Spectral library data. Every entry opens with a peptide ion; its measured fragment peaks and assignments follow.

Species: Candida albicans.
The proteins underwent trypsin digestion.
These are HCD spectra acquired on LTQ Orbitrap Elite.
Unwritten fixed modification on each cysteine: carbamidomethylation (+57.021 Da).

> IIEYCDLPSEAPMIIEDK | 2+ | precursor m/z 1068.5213
133.044, 114 "imm(C(cam))"
136.076, 162 "imm(Y)"
199.182, 594 "a2+"
227.177, 488 "b2+"
229.101, 139 "internal PM"
243.135, 133 "internal IE"
247.110, 77
262.141, 180 "y2+"
265.120, 97
275.104, 81
276.066, 233 "internal CD"
324.103, 103 "internal YC"
342.184, 162 "internal PMI"
356.220, 420 "b3+"
373.174, 144 "y3-H2O+"
385.175, 207 "internal PSEA"
389.151, 158 "internal CDL"
391.185, 163 "y3+"
435.135, 119
439.131, 335 "internal YCD"
455.273, 92 "internal PMII"
459.154, 94
504.269, 277 "y4+"
550.163, 132
552.218, 69 "internal YCDL"
568.174, 142 "internal EYCD"
613.270, 120 "internal PSEAPM"
617.354, 115 "y5+"
681.257, 150
699.347, 95 "internal PMIIED"
726.354, 172
794.344, 184 "b6+"
839.436, 102
845.448, 588 "y7+"
916.486, 178 "y8+"
1132.564, 76 "y10+"
1229.616, 999 "y11+"
1342.700, 93 "y12+"
1457.734, 86 "y13+"
1617.759, 81 "y14+"
Estimated confidence: confident, 99%

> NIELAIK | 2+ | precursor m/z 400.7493
102.056, 183 "imm(E)"
110.072, 596
120.082, 576
129.103, 854 "y1-H2O+"
130.066, 123
130.087, 548 "y1-NH3+"
132.082, 134
136.077, 751
141.103, 283
147.114, 915 "y1+"
155.119, 279
157.134, 219
159.093, 405
170.061, 299
175.120, 567
183.114, 419
185.166, 494
197.129, 119
199.182, 212
200.141, 999 "a2+"
201.124, 186
211.109, 141 "b2-NH3+"
213.161, 126
215.140, 151
228.136, 237 "b2+"
235.145, 107
243.134, 182
249.161, 176
260.198, 511 "y2+"
263.140, 119
314.173, 186 "internal ELA"
327.135, 154
331.236, 174 "y3+"
348.721, 110
383.724, 127
444.321, 172 "y4+"
555.354, 112 "y5-H2O+"
573.365, 270 "y5+"
588.330, 170
760.367, 121
Estimated confidence: confident, 99%

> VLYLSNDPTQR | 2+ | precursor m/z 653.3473
110.072, 103
120.082, 271
129.103, 152
136.077, 999 "imm(Y)"
143.082, 154
143.119, 86
147.114, 95
175.120, 257 "y1+"
179.049, 77
185.166, 432 "a2+"
199.145, 154
201.125, 124 "internal LS"
202.083, 78 "internal SN"
209.129, 116
213.161, 409 "b2+"
227.141, 115
229.120, 305
246.128, 90
249.161, 236 "internal LY-CO"
277.156, 113 "internal LY"
278.117, 107
300.157, 246
376.187, 72
376.226, 114 "b3+"
442.247, 113
501.281, 639 "y4+"
584.294, 81
671.327, 110
708.264, 89
730.351, 81 "y6+"
772.375, 100
817.385, 415 "y7+"
821.350, 79
887.400, 84
908.382, 342
930.469, 226 "y8+"
1002.429, 120
1078.491, 71
1093.534, 234 "y9+"
1103.477, 106
Estimated confidence: confident, 99%

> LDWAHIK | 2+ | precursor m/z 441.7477
104.054, 211
110.072, 558 "imm(H)"
120.082, 999
129.103, 524 "y1-H2O+"
130.087, 187 "y1-NH3+"
136.077, 151
147.114, 332 "y1+"
159.093, 298 "imm(W)"
175.120, 128
183.114, 165
183.150, 189
189.070, 405
196.146, 115
197.130, 180
201.125, 210 "a2+"
211.145, 179
214.156, 191
223.157, 171
224.140, 122
229.119, 111 "b2+"
242.151, 121
249.125, 168
251.152, 211
261.157, 170
289.189, 127
299.701, 125
310.214, 139
381.251, 108
388.257, 148
395.185, 220 "internal WAH"
397.258, 166 "y3+"
423.200, 183
426.274, 128
468.295, 123 "y4+"
498.343, 124
510.212, 198 "internal DWAH"
536.287, 125
598.396, 330
654.375, 172 "y5+"
769.404, 211 "y6+"
Estimated confidence: confident, 99%

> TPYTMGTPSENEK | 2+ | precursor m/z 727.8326
104.054, 83 "imm(M)"
110.072, 120
129.103, 999 "y1-H2O+"
130.087, 250 "y1-NH3+"
136.076, 448 "imm(Y)"
147.114, 316 "y1+"
171.114, 276 "a2+"
171.150, 170
175.120, 156
199.109, 257 "b2+"
199.145, 120
216.136, 490
218.151, 135
233.130, 170 "internal PY-CO"
258.146, 78 "y2-H2O+"
261.125, 115 "internal PY"
269.126, 133
344.162, 114 "b3-H2O+"
362.173, 183 "b3+"
390.201, 109 "y3+"
445.212, 70 "b4-H2O+"
463.223, 91 "b4+"
625.825, 81
663.392, 66
677.350, 80
686.305, 75 "y6-NH3+"
703.330, 366 "y6+"
718.917, 77
719.414, 97
729.475, 970
729.834, 90
730.373, 79
861.399, 251 "y8+"
992.441, 182 "y9+"
1040.582, 357
1093.487, 180 "y10+"
1121.543, 76
1122.546, 77
1169.676, 100
1256.528, 84
Estimated confidence: confident, 99%